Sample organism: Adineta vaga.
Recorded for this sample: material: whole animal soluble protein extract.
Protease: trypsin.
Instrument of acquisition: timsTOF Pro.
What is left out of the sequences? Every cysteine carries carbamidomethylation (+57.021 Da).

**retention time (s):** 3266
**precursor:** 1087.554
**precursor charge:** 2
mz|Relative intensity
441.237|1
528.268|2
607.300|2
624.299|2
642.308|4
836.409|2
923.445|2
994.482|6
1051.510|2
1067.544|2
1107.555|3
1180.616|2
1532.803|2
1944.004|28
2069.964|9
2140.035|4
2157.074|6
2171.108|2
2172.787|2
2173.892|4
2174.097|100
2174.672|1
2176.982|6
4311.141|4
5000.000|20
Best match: TEPISNPTNLLASTQTSNASK
P(correct): 90%
Mods: none
Formula: C90H152N26O36
Calculated monoisotopic mass: 2173.0863 Da
Bond coverage: 9 of 20
From protein: Uncharacterized protein (XAT740_LOCUS31147, A0A815GTN1)
Interpreted peaks: 607.30: y6, 836.41: y8, 923.45: y9, 994.48: y10, 1107.56: y11, 1532.80: y15, 1944.00: y19, 441.24: b4, 528.27: b5, 642.31: b6, 1067.54: b10, 1180.62: b11, 624.30: b6-H2O, 2174.10: precursor